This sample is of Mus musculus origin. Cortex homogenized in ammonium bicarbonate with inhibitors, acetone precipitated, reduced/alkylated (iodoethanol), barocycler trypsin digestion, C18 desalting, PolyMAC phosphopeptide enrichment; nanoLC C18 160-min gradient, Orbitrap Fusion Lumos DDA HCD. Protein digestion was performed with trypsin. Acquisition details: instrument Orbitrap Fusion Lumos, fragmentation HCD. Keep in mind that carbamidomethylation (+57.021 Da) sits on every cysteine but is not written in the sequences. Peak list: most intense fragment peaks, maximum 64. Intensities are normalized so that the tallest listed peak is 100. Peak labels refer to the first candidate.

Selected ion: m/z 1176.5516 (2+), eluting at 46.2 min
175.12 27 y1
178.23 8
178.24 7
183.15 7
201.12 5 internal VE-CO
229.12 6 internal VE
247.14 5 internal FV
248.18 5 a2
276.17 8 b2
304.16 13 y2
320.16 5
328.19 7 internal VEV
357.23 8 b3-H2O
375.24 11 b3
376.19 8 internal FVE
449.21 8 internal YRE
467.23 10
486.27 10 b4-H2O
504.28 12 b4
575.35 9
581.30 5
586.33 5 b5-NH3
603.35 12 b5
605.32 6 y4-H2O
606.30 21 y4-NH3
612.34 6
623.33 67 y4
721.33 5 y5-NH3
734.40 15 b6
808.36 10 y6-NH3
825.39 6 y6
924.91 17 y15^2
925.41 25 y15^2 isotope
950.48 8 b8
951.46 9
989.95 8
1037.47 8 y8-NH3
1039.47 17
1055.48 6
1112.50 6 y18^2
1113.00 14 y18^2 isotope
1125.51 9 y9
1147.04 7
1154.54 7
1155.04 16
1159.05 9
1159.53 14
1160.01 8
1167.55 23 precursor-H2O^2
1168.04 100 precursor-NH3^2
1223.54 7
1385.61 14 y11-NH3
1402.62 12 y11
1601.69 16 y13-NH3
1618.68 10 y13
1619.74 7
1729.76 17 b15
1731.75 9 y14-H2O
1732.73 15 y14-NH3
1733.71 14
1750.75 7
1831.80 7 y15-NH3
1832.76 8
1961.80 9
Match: KFVEVMSEYNATQSDYRER
Certainty: 99%
PTMs: none
Molecular formula: C101H154N28O35S
Calculated mass: 2351.0852 Da
Cleavages seen: 12 of 18
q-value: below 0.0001
Organism: Mus musculus
Precursor neutral mass: 2351.089 Da
Order taken from the database: S7-E8, Y9-N10, A11-Q13, S14-D15, Y16-R17